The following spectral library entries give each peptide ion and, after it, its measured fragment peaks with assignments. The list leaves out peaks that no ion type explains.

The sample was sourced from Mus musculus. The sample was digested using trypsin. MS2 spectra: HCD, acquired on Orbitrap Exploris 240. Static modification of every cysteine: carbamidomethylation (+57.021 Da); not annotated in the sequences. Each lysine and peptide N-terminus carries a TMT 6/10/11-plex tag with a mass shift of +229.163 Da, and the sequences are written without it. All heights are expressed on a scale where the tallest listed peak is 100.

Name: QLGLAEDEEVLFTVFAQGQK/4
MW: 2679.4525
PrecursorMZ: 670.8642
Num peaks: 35
120.0790 100 immonium F
173.1259 10 TV-CO internal
186.0844 12 QG internal
201.0838 14 AE internal
201.1202 9 TV internal
213.1561 12 VL internal
229.1141 11 EV internal
230.1663 44 intact tag
245.0729 25 ED internal
259.0884 8 EE internal
316.1085 15 AED internal
330.1755 17 FTV-H2O internal
348.1853 10 FTV internal
358.2227 20 b1
374.1136 14 EDE internal
376.2699 56 y1
471.3059 13 b2
487.2996 9 y2-NH3
504.3277 21 y2
528.3256 67 b3
561.3468 92 y3
613.4127 13 a4
641.4081 93 b4
684.4467 8 a5
689.4028 38 y4
712.4437 70 b5
760.4376 38 y5
841.4808 37 b6
907.5034 28 y6
956.5084 31 b7
1085.5493 15 b8
1214.5922 27 b9
1215.5908 29 b9 13C
1313.6514 10 b10
1314.6643 10 b10 13C
ID confidence: almost certain, 99%

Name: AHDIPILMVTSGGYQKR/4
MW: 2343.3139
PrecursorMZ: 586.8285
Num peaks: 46
110.0698 21 immonium H
112.0852 4 immonium R-NH3
136.0737 7 immonium Y
157.1059 3 y1-H2O
175.1163 10 y1
183.1098 3 VT-H2O internal
183.1464 35 IP-CO internal
201.1198 4 VT internal
211.1409 18 IP internal
217.1340 7 LM-CO internal
219.6334 12 b2++
227.1714 4 IL internal
230.1665 23 intact tag
245.1279 8 LM internal
277.1460 26 b3++
301.2024 7 b1
324.2235 10 IPI internal
333.6874 14 b4++
382.2131 13 b5++
438.2596 11 b2
438.7537 4 b6++
455.2608 3 PILM internal
469.2672 5 y6++
512.7833 9 y7++
515.3369 3 y2-NH3
553.2852 100 b3
563.3053 24 y8++
612.8389 24 y9++
638.3711 6 a4
643.3979 3 y3-NH3
666.3668 45 b4
678.3575 39 y10++
726.3900 3 y11-NH3++
734.8985 35 y11++
761.4060 7 b13++
791.4405 7 y12++
839.9641 3 y13++
840.4697 5 y13++ 13C
876.4988 3 b6
920.4997 4 y6-NH3
937.5239 5 y6
1007.5302 3 y7-NH3
1024.5564 9 y7
1108.5725 5 y8-NH3
1125.6019 13 y8
1224.6670 5 y9
ID confidence: almost certain, 99%

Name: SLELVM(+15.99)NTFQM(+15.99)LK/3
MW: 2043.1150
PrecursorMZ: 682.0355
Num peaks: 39
120.0790 22 immonium F
188.0997 2 NT-CO internal
198.0840 7 NT-H2O internal
216.0945 5 NT internal
221.1248 5 TF-CO internal
230.1662 17 intact tag
249.1198 2 TF internal
262.0814 12 M(+15.99)N internal
276.1299 3 FQ internal
317.1968 7 b1
345.1171 4 M(+15.99)NT-H2O internal
363.1274 2 M(+15.99)NT internal
376.2695 38 y1
402.2847 3 a2
430.2803 10 b2
489.3521 36 y2
531.3253 8 a3
559.3198 66 b3
572.3878 31 y3-CH4SO
636.3853 18 y3
644.4066 11 a4
654.3927 2 b4-H2O
672.4021 100 b4
700.4429 28 y4-CH4SO
743.4754 10 a5
746.4320 2 y4-H2O
747.4132 7 y4-NH3
753.4602 2 b5-H2O
764.4402 9 y4
771.4680 66 b5
847.5093 17 y5-CH4SO
854.5027 10 b6-CH4SO
911.5072 6 y5
918.4994 14 b6
948.5578 3 y6-CH4SO
968.5453 4 b7-CH4SO
1032.5427 4 b7
1062.5978 3 y7-CH4SO
1133.5988 2 b8
ID confidence: almost certain, 99%

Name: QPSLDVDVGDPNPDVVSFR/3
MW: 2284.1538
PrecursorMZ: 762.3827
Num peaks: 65
120.0791 4 immonium F
157.0949 3 VG internal
158.0901 4 y1-NH3
167.0790 16 PS-H2O internal
175.1163 17 y1
184.1053 13 PN-CO internal
185.0892 7 PS internal
187.1048 26 VS internal
207.1095 3 SF-CO internal
212.0996 39 PN internal
213.0837 17 DP internal
215.0993 19 DV internal
229.1149 6 LD internal
230.1663 19 intact tag
235.1039 3 SF internal
272.1200 5 DVG internal
305.1559 4 y2-NH3
312.1507 15 PDV internal
322.1825 5 y2
327.1247 3 DPN internal
330.1246 7 DVD internal
330.2285 15 a1
358.2231 62 b1
387.1454 2 DVGD internal
392.1867 5 y3-NH3
409.2131 19 y3
413.1967 11 PSLD internal
424.1763 5 DPNP internal
426.1916 2 NPDV internal
443.2069 2 LDVD internal
455.2747 3 b2
491.2533 2 y4-NH3
498.2477 2 PDVVS internal
508.2799 20 y4
514.3109 3 a3
523.2430 4 PNPDV internal
524.2954 9 b3-H2O
542.3056 28 b3
607.3465 53 y5
622.3091 2 PNPDVV internal
627.2886 9 PSLDVD internal
627.3933 9 a4
637.3785 3 b4-H2O
655.3877 21 b4
705.3447 3 y6-NH3
722.3706 16 y6
753.3848 2 b5-NH3
770.4117 100 b5
801.4099 3 y7-H2O
802.3968 4 y7-NH3
819.4218 85 y7
869.4794 11 b6
916.4376 5 y8-NH3
933.4628 12 y8
966.4969 3 b7-H2O
967.4839 3 b7-NH3
984.5036 76 b7
1012.5040 3 y9-H2O
1013.4929 5 y9-NH3
1030.5137 92 y9
1083.5698 4 b8
1140.5896 3 b9
1145.5394 4 y10
1202.5597 10 y11
1255.6157 14 b10
ID confidence: almost certain, 99%

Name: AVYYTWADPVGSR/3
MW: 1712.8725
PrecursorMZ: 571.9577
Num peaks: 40
112.0853 2 immonium R-NH3
136.0737 35 immonium Y
158.0897 4 y1-NH3
159.0892 70 immonium W
169.1310 10 PV-CO internal
175.1163 11 y1
185.0892 1 DP-CO internal
197.1253 4 PV internal
213.0837 2 DP internal
230.1664 7 intact tag
254.1460 3 PVG internal
258.1466 5 y5++
260.1352 4 TW-CO internal
273.2076 4 a1
288.1295 2 TW internal
301.2023 14 b1
302.1412 5 y3-NH3
319.1674 8 y3
341.1772 2 PVGS internal
372.2750 8 a2
373.1452 1 WAD internal
382.2588 2 b2-H2O
400.2696 33 b2
401.2081 2 y4-NH3
418.2343 8 y4
497.2750 6 y5-H2O
498.2576 9 y5-NH3
515.2852 100 y5
535.3357 8 a3
563.3303 59 b3
613.2820 2 y6-NH3
630.3102 11 y6
698.3956 10 a4
701.3453 14 y7
726.3896 30 b4
799.4410 5 a5
809.4257 16 b5-H2O
827.4359 19 b5
887.4212 6 y8
988.4640 2 y9
ID confidence: almost certain, 99%

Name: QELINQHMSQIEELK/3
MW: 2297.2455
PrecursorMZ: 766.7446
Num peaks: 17
110.0697 100 immonium H
230.1662 38 intact tag
269.1035 10 HM internal
376.2695 40 y1
487.2614 8 b2
489.3502 13 y2
546.7952 16 b7++
600.3463 25 b3
612.3148 11 b8++
618.3929 14 y3
713.4265 32 b4
747.4339 19 y4
827.4700 29 b5
860.5137 18 y5
937.5120 9 b6-H2O
955.5259 30 b6
1206.6384 15 y8
ID confidence: almost certain, 99%